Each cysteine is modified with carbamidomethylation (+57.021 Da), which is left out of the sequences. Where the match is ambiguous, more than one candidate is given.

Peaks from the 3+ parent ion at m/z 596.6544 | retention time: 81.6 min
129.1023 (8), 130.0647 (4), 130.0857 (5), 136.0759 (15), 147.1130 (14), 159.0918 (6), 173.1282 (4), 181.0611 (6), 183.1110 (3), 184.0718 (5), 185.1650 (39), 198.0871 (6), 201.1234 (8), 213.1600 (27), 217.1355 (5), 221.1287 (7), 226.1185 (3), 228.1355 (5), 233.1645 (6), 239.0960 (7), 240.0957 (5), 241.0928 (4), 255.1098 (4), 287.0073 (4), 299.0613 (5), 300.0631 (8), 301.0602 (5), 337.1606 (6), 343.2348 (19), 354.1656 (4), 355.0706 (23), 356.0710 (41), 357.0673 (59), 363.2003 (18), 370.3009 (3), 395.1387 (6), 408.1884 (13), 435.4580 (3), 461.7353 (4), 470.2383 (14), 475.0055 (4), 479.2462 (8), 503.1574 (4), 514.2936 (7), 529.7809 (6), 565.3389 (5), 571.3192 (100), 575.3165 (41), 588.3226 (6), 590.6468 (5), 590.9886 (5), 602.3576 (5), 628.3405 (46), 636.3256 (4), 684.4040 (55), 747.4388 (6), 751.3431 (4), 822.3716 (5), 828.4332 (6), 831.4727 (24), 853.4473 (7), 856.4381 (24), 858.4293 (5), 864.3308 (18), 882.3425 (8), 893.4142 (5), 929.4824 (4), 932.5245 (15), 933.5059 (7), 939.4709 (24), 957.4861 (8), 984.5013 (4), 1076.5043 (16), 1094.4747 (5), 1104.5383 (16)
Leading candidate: RLSVDGPMTFLGGNPVK
Certainty: 0.99
Modified residues: none | Molecular formula: C79H130N22O23S | Intensity explained: 46% | Protein: Sal-like protein 1 (SALL1, Q9NSC2) | Organism: Homo sapiens
Peak annotations: y1-H2O = 129.1023 | y1-NH3 = 130.0857 | y1 = 147.1130 | internal-LS-CO = 173.1282 | internal-LS-H2O = 183.1110 | internal-LS = 201.1234 | internal-LGG = 228.1355 | y3 = 343.2348 | b7^2 = 363.2003 | b9-H2O^2 = 470.2383 | b9^2 = 479.2462 | y5 = 514.2936 | b5 = 571.3192 | precursor-H2O^3 = 590.6468 | b6 = 628.3405 | y7 = 684.4040 | y8 = 831.4727 | b8 = 856.4381 | a9 = 929.4824 | y9 = 932.5245 | b9-H2O = 939.4709 | b9 = 957.4861 | b10 = 1104.5383

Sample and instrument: Origin (species): Homo sapiens. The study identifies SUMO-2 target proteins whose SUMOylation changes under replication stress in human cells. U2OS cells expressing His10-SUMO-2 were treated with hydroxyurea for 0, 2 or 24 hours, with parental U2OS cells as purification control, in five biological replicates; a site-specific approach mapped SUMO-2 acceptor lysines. Sample conditions: strain: U2OS; treatment: hydroxyurea; time: 2 h; extract: His10-SUMO-2 conjugate purification (denaturing). The proteins underwent trypsin digestion. Fragmentation | HCD.